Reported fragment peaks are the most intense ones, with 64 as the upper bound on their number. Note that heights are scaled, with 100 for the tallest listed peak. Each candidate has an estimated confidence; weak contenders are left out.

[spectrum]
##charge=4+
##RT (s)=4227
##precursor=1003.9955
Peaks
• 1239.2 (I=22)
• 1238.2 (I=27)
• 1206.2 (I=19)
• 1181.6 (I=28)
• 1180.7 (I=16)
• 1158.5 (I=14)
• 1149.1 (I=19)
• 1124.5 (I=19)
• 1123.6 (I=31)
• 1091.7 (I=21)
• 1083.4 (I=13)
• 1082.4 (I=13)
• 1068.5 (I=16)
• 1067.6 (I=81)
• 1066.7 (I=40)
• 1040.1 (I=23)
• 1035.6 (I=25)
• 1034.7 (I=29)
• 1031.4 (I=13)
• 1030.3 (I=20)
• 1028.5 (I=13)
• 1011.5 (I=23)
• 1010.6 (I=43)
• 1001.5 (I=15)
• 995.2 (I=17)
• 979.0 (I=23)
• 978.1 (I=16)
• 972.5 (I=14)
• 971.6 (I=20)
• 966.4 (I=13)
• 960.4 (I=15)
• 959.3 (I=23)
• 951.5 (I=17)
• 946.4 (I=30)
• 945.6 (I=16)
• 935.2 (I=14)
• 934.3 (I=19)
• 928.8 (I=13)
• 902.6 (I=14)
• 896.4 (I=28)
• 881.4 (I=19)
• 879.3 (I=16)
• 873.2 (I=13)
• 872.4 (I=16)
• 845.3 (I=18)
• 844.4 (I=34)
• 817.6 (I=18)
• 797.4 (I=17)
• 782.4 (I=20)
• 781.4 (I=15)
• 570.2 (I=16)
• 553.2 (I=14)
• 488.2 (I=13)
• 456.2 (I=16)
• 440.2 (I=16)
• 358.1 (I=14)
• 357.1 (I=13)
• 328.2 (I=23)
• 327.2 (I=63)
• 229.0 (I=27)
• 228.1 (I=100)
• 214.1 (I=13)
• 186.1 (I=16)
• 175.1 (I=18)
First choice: INVLENNVGELNTQNDILEEQAKEM(+15.99)QADLNEANKR [99%]
Elemental formula: C165H274N50O64S
Matched intensity: 46%
Cleavages seen: 19 of 34
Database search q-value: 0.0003
Order taken from the database: I1-N2, G9-E10, L11-Q14, N15-D16, Q21-M25, L29-E31, A32-K34
Identified fragments:
175.1  y1
228.1  b2
327.2  b3
440.2  b4
488.2  y4
797.4  b7
844.4  y7
845.3  y7 isotope
879.3  b8-NH3
881.4  y15++
896.4  b8
946.4  y16++
959.3  y8
960.4  y8 isotope
1010.6  y17++
1030.3  y9
1031.4  y9 isotope
1066.7  y18++
1082.4  b10
1123.6  y19++
1149.1  y30+++
1158.5  y10
1181.6  b21-H2O++ or y20++
1238.2  y21++

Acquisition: The sample analysed here came from Exaiptasia diaphana. enzyme=trypsin. The peptide ions were fragmented by HCD; the mass spectrometer was Orbitrap Fusion Lumos. The fragment scans are low resolution (about ±0.5 m/z).